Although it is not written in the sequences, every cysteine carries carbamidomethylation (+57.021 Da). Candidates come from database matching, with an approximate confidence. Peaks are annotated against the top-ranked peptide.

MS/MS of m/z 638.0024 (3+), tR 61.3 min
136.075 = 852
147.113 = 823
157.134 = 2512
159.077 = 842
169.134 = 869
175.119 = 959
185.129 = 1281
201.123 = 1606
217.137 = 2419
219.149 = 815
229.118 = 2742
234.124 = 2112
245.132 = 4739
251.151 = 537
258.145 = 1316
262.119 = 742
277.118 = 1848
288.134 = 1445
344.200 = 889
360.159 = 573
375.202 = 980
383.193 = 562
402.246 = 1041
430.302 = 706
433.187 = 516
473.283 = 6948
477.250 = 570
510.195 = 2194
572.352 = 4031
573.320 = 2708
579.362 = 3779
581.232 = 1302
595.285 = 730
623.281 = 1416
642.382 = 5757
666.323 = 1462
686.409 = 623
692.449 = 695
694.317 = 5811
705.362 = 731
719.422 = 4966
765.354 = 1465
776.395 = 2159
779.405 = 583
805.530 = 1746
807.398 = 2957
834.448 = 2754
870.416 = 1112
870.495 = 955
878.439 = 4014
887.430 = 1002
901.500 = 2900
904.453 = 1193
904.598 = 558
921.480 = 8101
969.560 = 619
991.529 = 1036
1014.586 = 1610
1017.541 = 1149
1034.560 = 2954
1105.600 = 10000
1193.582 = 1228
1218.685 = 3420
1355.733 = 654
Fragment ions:
ion	m/z
y1 +R	175.119
y3 +NI	402.246
y4 +A	473.283
y5 +V	572.352
y6 +F	719.422
y7 +D	834.448
y8 +S	921.480
y9 +I	1034.560
y10 +A	1105.600
y11 +I	1218.685
y12 +H	1355.733
b2 +LA	185.129
b6	694.317
b7 +I	807.398
b8 +A	878.439
b9 +I	991.529
b11 +SD	1193.582
y8-NH3	904.453
y9-NH3	1017.541
a2	157.134
a6	666.323
a7	779.405
internal IS	201.123
internal HI	251.151
internal DEQH	510.195
Hits:
- LADEQHIAISDFVANIR (almost certain)
PTMs: none | Mass error: +0.2 ppm | Intensity explained: 56% | Bond coverage: 12 of 16 | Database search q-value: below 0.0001 | Precursor neutral mass: 1910.985 Da | Residues whose order the peaks leave open: L1-A2, D3-Q5, N15-I16
Probable co-eluting peptide: NFLSQLPELSK, 2+, precursor 638.35. Ions: y1 147.113, b2 262.119, b3 375.202, y5 573.320, y6 686.409, y8 901.500, y9 1014.586

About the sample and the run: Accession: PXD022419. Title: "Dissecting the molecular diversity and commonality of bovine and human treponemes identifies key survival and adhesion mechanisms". Sample details: organism: Treponema phagedenis; material: cell pellet. Digestion enzyme: trypsin. Mass spectrometer used: Q Exactive.